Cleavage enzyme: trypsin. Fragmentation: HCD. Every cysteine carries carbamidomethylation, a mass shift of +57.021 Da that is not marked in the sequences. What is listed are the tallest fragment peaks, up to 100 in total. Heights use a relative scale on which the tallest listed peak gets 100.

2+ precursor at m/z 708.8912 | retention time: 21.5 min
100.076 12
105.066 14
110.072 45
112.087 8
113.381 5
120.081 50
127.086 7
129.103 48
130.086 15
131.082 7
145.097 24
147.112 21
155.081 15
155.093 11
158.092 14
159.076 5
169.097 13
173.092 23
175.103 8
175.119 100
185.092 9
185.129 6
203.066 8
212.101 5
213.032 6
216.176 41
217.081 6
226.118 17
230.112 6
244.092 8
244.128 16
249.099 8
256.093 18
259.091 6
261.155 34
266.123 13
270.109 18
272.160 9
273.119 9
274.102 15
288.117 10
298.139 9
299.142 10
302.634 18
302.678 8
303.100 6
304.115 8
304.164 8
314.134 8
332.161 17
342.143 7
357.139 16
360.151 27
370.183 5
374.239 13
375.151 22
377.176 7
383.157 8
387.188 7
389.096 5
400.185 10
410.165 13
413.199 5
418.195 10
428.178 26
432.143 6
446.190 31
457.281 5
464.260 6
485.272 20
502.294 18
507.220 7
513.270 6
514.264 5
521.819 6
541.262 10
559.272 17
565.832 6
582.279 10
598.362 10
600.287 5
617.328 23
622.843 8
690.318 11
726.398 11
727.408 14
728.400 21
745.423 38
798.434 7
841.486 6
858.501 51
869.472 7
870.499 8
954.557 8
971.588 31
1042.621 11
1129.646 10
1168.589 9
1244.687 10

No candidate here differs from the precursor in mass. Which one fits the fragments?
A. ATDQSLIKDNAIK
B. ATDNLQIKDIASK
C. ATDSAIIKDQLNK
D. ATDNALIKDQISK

C - ATDSAIIKDQLNK.

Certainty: secure
Peak annotations:
y1 147.112
y2 261.155
y3 374.239
y4 502.294
y5 617.328
y6 745.423
y7 858.501
y8 971.588
y9 1042.621
y9 2+ 521.819
y10 1129.646
y11 1244.687
y11 2+ 622.843
b2 173.092
b3 288.117
b4 375.151
b5 446.190
b6 559.272
y1-H2O 129.103
y1-NH3 130.086
y2-NH3 244.128
y4-NH3 485.272
y5-NH3 600.287
y6-H2O 727.408
y6-NH3 728.400
y7-NH3 841.486
y8-NH3 954.557
b2-H2O 155.081
b3-H2O 270.109
b4-H2O 357.139
b5-H2O 428.178
b6-H2O 541.262
b10-H2O 2+ 513.270
a2 145.097
a5 418.195
int(SA-CO) 131.082
int(SA) 159.076
int(AI) 185.129
int(DS) 203.066
int(TD) 217.081
int(DQ) 244.092
int(DSA-H2O) 256.093
int(SAI) 272.160
int(DSA) 274.102
int(TDS) 304.115
int(DSAI) 387.188